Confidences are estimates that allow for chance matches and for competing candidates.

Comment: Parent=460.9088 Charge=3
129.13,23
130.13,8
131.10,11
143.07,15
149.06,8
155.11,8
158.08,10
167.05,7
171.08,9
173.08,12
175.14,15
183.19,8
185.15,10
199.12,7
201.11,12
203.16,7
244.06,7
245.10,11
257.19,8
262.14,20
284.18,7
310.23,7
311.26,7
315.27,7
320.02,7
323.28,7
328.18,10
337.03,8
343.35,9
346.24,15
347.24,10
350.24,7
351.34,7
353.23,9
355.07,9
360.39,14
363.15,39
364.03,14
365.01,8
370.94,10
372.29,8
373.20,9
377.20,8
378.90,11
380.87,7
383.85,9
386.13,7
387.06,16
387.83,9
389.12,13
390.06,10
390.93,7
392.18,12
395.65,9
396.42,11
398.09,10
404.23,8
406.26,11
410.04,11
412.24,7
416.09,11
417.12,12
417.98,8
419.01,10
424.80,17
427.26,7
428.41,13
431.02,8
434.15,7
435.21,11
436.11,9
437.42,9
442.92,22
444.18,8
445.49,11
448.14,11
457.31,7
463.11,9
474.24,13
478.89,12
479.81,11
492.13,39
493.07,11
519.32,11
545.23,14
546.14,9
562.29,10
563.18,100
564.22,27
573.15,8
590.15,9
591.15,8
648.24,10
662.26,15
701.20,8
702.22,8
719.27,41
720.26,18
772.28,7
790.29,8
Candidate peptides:
#1 KKFDEAVAETSR	confident
Modified residues: none; Chemical formula: C59H97N17O21; Monoisotopic mass: 1379.7045 Da; Mass error: +0.1 ppm; Share of listed intensity explained: 33%; Backbone bonds with an ion: 10 of 11; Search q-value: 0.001; From protein: L-lactate dehydrogenase (LDH, Q7SI97); Protein positions: 300-311; Organism: Plasmodium berghei; Measured neutral mass: 1379.705 Da
Labelled peaks:
y1: 175.14
y2-H2O: 244.06
b2: 257.19
y2: 262.14
b6^2: 360.39
y3: 363.15
b3: 404.23
y4: 492.13
y4+i: 493.07
b4: 519.32
y5-H2O: 545.23
y5: 563.18
y5+i: 564.22
b5: 648.24
y6: 662.26
b6: 719.27
b6+i: 720.26

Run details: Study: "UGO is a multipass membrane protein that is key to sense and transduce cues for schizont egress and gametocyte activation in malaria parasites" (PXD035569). Sample source (organism): Plasmodium berghei ANKA. The proteins had been digested by trypsin. Spectra from Orbitrap Fusion Lumos. The fragment scans are low resolution (about ±0.5 m/z).